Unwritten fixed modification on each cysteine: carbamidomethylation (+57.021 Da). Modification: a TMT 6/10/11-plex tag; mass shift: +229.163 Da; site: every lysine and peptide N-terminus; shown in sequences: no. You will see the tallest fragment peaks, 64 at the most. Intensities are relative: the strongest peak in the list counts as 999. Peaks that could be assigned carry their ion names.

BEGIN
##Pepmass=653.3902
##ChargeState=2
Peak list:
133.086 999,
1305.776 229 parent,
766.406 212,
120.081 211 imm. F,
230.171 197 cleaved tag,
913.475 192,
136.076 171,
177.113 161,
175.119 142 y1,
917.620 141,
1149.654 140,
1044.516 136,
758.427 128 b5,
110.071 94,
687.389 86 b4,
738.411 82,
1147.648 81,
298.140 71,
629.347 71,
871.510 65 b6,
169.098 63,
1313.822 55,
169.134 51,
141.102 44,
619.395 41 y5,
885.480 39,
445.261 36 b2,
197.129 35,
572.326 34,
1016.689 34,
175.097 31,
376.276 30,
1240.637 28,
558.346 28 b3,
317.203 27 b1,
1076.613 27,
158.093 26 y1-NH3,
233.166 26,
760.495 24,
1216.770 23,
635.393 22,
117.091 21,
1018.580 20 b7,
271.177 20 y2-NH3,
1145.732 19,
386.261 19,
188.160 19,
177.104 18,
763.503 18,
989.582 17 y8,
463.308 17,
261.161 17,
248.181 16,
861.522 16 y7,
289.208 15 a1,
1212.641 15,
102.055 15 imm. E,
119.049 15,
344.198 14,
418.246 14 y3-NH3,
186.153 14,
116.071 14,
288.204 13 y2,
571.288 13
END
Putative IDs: {"SQLEAIFLR": "99%"}
Mass error: +0.2 ppm; Cleavages seen: 8 of 8; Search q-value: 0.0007; Precursor neutral mass: 1304.766 Da; Order taken from the database: none

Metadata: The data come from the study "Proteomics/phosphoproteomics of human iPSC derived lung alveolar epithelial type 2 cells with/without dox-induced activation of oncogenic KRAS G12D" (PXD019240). The sample was prepared from Homo sapiens. The sample: strain: iPSC line with NKX2-1 GFP and SFTPC tdTomato reporters; material: iPSC-derived alveolar epithelial type 2 cells; genotype: doxycycline-inducible KRAS G12D in AAVS1; extract: whole proteome; tmt mix: doxycycline vs vehicle. The protein sample was treated with trypsin for digestion. Analysis was carried out on Q Exactive HF-X. Fragments with a clear isotope pattern were recalculated as singly charged ions.